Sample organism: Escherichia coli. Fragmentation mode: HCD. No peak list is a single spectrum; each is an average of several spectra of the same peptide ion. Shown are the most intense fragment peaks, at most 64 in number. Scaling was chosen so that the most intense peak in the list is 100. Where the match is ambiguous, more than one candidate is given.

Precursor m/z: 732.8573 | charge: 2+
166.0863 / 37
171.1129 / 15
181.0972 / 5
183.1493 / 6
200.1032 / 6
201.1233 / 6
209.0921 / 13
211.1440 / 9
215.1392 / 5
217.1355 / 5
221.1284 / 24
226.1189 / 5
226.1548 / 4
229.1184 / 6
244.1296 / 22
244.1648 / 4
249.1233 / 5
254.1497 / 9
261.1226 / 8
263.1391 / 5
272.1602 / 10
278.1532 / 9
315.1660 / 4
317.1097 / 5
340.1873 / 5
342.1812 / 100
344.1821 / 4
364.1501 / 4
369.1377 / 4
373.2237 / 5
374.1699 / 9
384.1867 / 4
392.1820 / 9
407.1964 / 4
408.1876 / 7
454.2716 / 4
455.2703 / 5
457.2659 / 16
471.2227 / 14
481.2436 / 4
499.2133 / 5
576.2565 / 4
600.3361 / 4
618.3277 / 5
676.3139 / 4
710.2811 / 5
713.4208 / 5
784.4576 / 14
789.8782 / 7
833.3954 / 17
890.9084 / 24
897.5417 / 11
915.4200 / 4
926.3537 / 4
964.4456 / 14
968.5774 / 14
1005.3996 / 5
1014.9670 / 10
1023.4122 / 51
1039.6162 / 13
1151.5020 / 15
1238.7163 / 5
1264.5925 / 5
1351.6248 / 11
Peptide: ISIKPSEGMDEMK
Est. probability: 0.99
Mods: none | Elemental formula: C61H105N15O22S2 | Monoisotopic mass: 1463.7000 Da | Cleavages seen: 8 of 12 | Protein: Cytosol aminopeptidase (pepA, P68767) | Position in protein: 279-291
Marked peaks:
201.1233 b2
278.1532 y2
407.1964 y3
576.2565 y10^2+
676.3139 y12^2+
710.2811 y6
926.3537 y8
1005.3996 y9-H2O
1023.4122 y9
1151.5020 y10
1264.5925 y11
1351.6248 y12